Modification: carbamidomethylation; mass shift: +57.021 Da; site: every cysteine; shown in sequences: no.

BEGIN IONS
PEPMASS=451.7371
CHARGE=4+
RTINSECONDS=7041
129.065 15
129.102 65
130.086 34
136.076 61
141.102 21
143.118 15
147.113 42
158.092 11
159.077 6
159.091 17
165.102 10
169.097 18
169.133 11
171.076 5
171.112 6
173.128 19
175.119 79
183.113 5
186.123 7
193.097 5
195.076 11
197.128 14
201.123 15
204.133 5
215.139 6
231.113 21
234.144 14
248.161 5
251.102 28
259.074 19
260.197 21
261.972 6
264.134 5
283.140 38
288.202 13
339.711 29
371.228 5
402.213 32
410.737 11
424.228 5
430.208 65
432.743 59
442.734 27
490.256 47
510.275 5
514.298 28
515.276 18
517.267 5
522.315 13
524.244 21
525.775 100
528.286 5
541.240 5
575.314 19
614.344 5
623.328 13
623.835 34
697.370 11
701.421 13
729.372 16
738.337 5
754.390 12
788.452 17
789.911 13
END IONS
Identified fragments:
y1: 175.119
y4: 522.315
y5²⁺: 339.711
y7²⁺: 432.743
y8²⁺: 490.256
y9²⁺: 525.775
y10²⁺: 575.314
y11²⁺: 623.835
y12²⁺: 697.370
y14²⁺: 789.911
b2: 129.065
b8: 754.390
y1-NH3: 158.092
y7-NH3²⁺: 424.228
y9-NH3²⁺: 517.267
b6-NH3: 541.240
internal PAN: 283.140
internal PANF: 430.208
Proposed peptide: GAPANFPVADADRPLHR (high, 99%)
Modifications: none
Chemical formula: C79H122N26O23
Theoretical neutral mass: 1802.9176 Da
Explained intensity: 43%
Cleavages seen: 11 of 16
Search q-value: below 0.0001
Precursor neutral mass: 1802.919 Da

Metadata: The analysed material came from Trichoplax sp. H2. Experimental condition: material: whole animals. Digested with trypsin. Which instrument and fragmentation? Q Exactive and HCD.